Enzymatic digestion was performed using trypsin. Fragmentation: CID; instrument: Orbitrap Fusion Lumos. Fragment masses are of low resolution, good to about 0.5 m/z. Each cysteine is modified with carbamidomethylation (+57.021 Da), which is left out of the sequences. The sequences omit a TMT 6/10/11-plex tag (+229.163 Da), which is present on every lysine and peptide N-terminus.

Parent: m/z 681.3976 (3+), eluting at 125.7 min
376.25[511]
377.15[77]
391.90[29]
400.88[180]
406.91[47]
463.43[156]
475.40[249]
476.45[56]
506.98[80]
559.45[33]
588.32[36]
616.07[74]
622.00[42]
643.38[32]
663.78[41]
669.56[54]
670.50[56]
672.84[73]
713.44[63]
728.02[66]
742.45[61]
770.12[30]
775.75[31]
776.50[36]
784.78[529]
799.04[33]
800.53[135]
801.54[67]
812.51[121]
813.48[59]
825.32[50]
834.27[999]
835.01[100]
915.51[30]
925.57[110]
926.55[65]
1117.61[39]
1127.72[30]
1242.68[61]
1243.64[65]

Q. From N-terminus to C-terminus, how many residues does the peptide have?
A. Number of residues: 15.

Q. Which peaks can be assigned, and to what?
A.
y1 +K 376.25
y2 +V 475.40
y3 +L 588.32
y5 +PD 800.53
y5++ 400.88
y6 +D 915.51
y8 +SD 1117.61
y8++ 559.45
y9++ +L 616.07
b5 713.44
b6 +V 812.51
b7 +L 925.57
b7++ 463.43
b9 +SD 1127.72
b10 +D 1242.68
b10++ 622.00
b11++ +P 670.50
b12++ +D 728.02
b13++ +L 784.78
b14++ +V 834.27
y1 isotope 377.15
y2 isotope 476.45
y5 isotope 801.54
b6 isotope 813.48
b7 isotope 926.55

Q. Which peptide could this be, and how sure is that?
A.
1. LAGLEVLSDDPDLVK | 0.99

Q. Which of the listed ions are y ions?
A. y1, y2, y3, y5, y6, y8 and y9.

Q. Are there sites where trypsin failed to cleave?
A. Zero.

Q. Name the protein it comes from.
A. Tudor domain-containing protein 7 (TDRD7, Q8NHU6), residues 579 to 593.